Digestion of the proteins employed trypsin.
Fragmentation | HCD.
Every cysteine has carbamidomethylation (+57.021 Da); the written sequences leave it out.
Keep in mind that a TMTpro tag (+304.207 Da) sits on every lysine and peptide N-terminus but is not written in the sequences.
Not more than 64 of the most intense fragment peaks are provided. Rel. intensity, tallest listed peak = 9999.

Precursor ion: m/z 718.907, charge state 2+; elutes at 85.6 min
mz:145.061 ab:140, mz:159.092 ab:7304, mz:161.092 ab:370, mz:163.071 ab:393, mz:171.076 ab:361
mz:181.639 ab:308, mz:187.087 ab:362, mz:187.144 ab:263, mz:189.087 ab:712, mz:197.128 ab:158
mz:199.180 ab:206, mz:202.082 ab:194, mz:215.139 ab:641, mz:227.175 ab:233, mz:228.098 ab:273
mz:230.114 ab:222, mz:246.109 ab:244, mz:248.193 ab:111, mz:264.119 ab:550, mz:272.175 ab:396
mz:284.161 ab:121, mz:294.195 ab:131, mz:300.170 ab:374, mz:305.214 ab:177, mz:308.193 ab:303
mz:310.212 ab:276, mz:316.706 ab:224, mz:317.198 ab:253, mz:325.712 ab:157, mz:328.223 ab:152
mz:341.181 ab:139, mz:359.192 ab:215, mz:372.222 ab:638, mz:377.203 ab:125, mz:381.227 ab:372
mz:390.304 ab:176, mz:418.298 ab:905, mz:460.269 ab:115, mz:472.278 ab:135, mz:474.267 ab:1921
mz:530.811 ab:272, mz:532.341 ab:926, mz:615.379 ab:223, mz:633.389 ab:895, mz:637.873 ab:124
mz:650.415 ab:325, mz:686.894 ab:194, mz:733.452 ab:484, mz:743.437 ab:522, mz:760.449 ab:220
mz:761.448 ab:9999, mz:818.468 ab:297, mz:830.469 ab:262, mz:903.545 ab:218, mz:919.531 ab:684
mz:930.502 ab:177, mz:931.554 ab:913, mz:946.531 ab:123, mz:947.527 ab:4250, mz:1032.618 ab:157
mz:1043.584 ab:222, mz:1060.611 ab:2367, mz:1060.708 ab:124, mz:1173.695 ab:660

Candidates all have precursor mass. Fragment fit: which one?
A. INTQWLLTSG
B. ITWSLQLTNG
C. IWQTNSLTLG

The answer is A.

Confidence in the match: 99%
Assignments:
| m/z | ion |
|---|---|
| 145.061 | y2-H2O |
| 159.092 | Imm-W |
| 161.092 | int. TS-CO |
| 163.071 | y2 |
| 171.076 | int. TS-H2O |
| 187.144 | int. LT-CO |
| 189.087 | int. TS |
| 197.128 | int. LT-H2O |
| 199.180 | int. LL-CO |
| 215.139 | int. LT |
| 227.175 | int. LL |
| 230.114 | int. TQ |
| 246.109 | y3-H2O |
| 264.119 | y3 |
| 272.175 | int. WL-CO |
| 300.170 | int. WL |
| 305.214 | intact tag |
| 310.212 | int. LLT-H2O |
| 328.223 | int. LLT |
| 359.192 | y4-H2O |
| 377.203 | y4 |
| 390.304 | a1 |
| 418.298 | b1 |
| 472.278 | y5-H2O |
| 532.341 | b2 |
| 615.379 | b3-H2O |
| 633.389 | b3 |
| 733.452 | a4 |
| 743.437 | b4-H2O |
| 761.448 | b4 |
| 919.531 | a5 |
| 930.502 | b5-NH3 |
| 947.527 | b5 |
| 1032.618 | a6 |
| 1043.584 | b6-NH3 |
| 1060.611 | b6 |
| 1173.695 | b7 |